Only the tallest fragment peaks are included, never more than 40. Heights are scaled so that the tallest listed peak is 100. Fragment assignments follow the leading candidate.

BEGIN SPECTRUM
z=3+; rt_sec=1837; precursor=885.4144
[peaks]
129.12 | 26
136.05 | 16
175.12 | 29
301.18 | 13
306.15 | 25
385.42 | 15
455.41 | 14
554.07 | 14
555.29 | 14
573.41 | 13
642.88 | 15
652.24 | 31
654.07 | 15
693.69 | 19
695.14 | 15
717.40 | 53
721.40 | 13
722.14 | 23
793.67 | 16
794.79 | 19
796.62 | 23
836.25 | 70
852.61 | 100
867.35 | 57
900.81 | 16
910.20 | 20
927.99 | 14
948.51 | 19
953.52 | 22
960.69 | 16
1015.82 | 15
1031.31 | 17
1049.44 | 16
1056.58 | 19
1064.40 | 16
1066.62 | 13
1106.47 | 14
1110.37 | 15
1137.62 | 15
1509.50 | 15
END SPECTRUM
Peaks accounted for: 175.12 = y(1), 306.15 = y(2), 717.40 = y(6), 953.52 = y(8), 1066.62 = y(9), 1137.62 = y(10), 910.20 = y(17) 2+, 1064.40 = y(20) 2+, 301.18 = b(3), 722.14 = b(7), 836.25 = b(8), 693.69 = b(14) 2+, 794.79 = b(16) 2+, 1049.44 = y(9)-NH3, 852.61 = y(16)-H2O 2+, 960.69 = b(19)-H2O 2+, 900.81 = b(18) 2+ or y(17)-H2O 2+
Suggested sequence: DGQVQHGNPGPNQGMAIVHPAQDMR
Reliability: 99%
Chemical formula: C109H172N38O36S2
Calculated mass: 2653.2238 Da
Explained intensity: 53%
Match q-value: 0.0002
Protein: pre-mRNA 3' end processing protein WDR33 (wdr33.L, A0A1L8GAN7)
Position in protein: 717-741
Species: Xenopus laevis
Order taken from the database: D1-Q3, V4-Q5, H6-G7, P9-G14, V18-H19, P20-D23

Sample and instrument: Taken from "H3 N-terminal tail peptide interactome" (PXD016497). The sample was taken from Xenopus laevis. The digestion used trypsin. Acquired on Orbitrap Fusion with HCD. MS2 resolution: low (0.5 m/z tolerance).